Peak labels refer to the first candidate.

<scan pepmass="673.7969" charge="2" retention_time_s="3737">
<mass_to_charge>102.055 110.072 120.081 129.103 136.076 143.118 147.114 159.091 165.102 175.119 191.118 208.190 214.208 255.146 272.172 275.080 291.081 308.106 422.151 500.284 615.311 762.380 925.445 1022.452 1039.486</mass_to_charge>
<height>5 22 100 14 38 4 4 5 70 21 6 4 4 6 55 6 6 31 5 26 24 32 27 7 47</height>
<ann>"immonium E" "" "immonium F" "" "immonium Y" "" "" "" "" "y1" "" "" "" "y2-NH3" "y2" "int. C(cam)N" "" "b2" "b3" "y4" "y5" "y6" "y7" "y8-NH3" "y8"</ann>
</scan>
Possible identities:
- FC(cam)NYFDVEPR	near certain
Calculated monoisotopic mass: 1345.5761 Da
Matched intensity: 75%
Bonds covered: 7 of 9
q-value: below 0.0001
Observed mass: 1345.579 Da

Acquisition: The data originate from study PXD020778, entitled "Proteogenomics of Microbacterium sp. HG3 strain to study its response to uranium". The sample material stems from Microbacterium sp. Experimental condition: strain: HG3. Digestion was done with trypsin. Source instrument: Q Exactive HF.